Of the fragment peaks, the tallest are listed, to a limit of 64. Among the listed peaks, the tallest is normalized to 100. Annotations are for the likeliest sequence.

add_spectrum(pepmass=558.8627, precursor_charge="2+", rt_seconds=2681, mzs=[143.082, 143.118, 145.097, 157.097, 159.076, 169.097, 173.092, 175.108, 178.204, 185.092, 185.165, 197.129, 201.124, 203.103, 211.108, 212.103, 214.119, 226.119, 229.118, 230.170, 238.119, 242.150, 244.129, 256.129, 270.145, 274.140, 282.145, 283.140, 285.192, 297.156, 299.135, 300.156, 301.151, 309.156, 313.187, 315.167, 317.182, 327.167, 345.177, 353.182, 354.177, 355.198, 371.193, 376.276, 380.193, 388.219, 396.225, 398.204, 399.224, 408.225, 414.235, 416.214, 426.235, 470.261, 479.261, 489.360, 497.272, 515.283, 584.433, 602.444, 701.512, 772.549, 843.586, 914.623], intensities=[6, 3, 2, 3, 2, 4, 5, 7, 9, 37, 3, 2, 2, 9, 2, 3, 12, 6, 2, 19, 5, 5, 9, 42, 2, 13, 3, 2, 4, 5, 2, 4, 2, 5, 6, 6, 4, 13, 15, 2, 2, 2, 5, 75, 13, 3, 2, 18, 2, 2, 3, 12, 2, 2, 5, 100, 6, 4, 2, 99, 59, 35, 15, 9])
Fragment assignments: internal-AA 143.082; internal-TA-CO 145.097; internal-TA 173.092; a2 175.108; b2-H2O 185.092; b2 203.103; internal-AAA 214.119; internal-TAA-H2O 226.119; intact tag 230.170; internal-AAV 242.150; internal-TAA 244.129; b3-H2O 256.129; b3 274.140; internal-AAAV 313.187; internal-TAAA 315.167; a4 317.182; b4-H2O 327.167; b4 345.177; y1 376.276; a5 388.219; b5-H2O 398.204; b5 416.214; y2 489.360; b6-H2O 497.272; b6 515.283; y3-H2O 584.433; y3 602.444; y4 701.512; y5 772.549; y6 843.586; y7 914.623
Match: TTAAAVILK(tmt) (prob. 99%)
Modified residues: a TMT 6/10/11-plex tag on K9
Elemental formula: C48[13C]4H94N11[15N]O14
Calculated monoisotopic mass: 1115.7117 Da
Error: -0.8 ppm
Bonds covered: 7 of 8
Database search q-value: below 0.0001
Protein match: Microsomal triglyceride transfer protein large subunit (Mttp, O08601)
Position in protein: 541-549
Precursor neutral mass: 1115.711 Da

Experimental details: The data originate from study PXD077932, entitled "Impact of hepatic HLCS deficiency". The sample was sourced from Mus musculus. Conditions of this sample: run type: fraction series; material: liver; genotype: Hlcs floxed; time: 24 h fasted; tmt mix: eGFP-injected control and iCre-injected Hlcs liver knockout; fraction: 13. Digestion: trypsin. Fragmentation: HCD; instrument: Orbitrap Fusion Lumos.